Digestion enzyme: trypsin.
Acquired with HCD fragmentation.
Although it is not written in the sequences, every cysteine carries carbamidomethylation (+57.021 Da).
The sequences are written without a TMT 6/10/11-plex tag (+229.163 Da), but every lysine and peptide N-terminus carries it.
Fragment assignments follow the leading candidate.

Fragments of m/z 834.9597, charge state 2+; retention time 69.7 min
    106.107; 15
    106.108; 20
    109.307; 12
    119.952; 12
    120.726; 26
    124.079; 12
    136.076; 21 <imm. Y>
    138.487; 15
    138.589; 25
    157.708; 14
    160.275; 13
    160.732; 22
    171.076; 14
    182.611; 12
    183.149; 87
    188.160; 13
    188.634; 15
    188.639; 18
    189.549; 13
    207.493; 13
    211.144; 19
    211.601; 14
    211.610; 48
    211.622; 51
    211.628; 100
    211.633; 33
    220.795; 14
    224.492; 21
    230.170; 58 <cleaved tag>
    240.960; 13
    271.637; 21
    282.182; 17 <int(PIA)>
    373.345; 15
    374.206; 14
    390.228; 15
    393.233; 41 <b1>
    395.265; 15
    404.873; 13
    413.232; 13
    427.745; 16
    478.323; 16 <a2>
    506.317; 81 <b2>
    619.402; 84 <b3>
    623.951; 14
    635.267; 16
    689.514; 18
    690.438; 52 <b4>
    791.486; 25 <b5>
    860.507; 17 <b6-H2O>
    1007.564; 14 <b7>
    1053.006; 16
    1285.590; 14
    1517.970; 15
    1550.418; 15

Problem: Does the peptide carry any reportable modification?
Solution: No.

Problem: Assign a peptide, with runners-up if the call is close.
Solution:
* YLIATSEQPIAAY: 0.95